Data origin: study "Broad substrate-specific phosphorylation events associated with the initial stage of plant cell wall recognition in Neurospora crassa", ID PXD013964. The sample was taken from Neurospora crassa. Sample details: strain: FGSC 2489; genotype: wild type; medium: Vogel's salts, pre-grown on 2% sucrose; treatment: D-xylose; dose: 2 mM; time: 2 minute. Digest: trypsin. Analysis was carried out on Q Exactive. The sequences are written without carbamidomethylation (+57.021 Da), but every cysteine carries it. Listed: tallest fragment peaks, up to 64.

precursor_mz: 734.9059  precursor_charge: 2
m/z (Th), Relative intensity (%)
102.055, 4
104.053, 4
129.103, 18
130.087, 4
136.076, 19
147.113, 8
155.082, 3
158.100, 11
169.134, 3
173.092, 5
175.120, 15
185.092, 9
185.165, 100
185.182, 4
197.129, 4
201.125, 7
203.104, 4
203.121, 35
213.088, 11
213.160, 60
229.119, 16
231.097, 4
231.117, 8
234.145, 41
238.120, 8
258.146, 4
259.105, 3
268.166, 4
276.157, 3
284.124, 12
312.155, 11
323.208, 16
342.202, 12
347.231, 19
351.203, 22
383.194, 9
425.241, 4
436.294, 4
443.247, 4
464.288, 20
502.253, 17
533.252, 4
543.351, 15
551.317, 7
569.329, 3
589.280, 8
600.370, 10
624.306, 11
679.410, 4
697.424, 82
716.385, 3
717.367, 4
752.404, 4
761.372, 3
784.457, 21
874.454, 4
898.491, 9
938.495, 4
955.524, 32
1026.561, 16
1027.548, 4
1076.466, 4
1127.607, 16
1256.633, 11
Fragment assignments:
m/z 102.06: E immonium
m/z 129.10: y1-H2O
m/z 130.09: y1-NH3
m/z 147.11: y1
m/z 155.08: internal-PG
m/z 169.13: internal-PV-CO
m/z 173.09: internal-TA
m/z 185.09: internal-SP
m/z 185.17: a2
m/z 197.13: internal-PV
m/z 201.13: internal-IS
m/z 203.10: internal-ET-CO
m/z 213.09: internal-ET-H2O
m/z 213.16: b2
m/z 229.12: internal-VE
m/z 231.10: internal-ET
m/z 234.15: y2
m/z 259.11: internal-GNS
m/z 342.20: b3
m/z 347.23: y3
m/z 351.20: internal-PGPV
m/z 425.24: b4-H2O
m/z 443.25: b4
m/z 464.29: internal-PGPVI
m/z 543.35: y5
m/z 551.32: internal-PGPVIS
m/z 600.37: y6
m/z 679.41: y7-H2O
m/z 697.42: y7
m/z 784.46: y8
m/z 898.49: y9
m/z 938.50: y10-NH3
m/z 955.52: y10
m/z 1026.56: y11
m/z 1127.61: y12
Plausible peptides:
#1 IVETAGNSPGPVISK, 99%
Modified residues: none
Elemental formula: C64H109N17O22
Calculated monoisotopic mass: 1467.7933 Da
Error: +2.7 ppm
Explained intensity: 71%
Bonds covered: 12 of 14
From protein: 2-nitropropane dioxygenase family oxidoreductase (npd-2, Q7S6N2)
Position in protein: 98-112
Protein's organism: Neurospora crassa